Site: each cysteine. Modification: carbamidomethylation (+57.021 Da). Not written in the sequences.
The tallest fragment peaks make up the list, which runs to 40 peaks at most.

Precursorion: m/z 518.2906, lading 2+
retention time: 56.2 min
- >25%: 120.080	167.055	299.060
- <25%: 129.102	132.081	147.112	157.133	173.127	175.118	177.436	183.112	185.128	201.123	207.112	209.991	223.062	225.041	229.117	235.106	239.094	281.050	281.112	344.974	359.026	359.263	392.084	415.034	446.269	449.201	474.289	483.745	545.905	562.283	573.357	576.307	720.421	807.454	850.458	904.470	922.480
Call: LDSFVDLVK [firm, 99%]
Molecular formula: C48H78N10O15
Calculated monoisotopic mass: 1034.5648 Da
Precursor mass error: +1.8 ppm
Cleavages seen: 7 of 8
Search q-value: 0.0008
Stretches of unproven order: L7-V8
Matched peaks: 120.080 -> imm. F | 129.102 -> y1-18 | 147.112 -> y1 | 201.123 -> a2 | 229.117 -> b2 | 359.263 -> y3 | 449.201 -> DSFV internal | 474.289 -> y4 | 562.283 -> b5 | 573.357 -> y5 | 720.421 -> y6 | 807.454 -> y7 | 904.470 -> y8-18 | 922.480 -> y8

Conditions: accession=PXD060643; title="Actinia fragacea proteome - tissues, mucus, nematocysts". Source organism: Actinia fragacea. Sample details: extract: SDT buffer protein extract, trypsin digest. Digestion: trypsin. Data were collected on Q Exactive HF.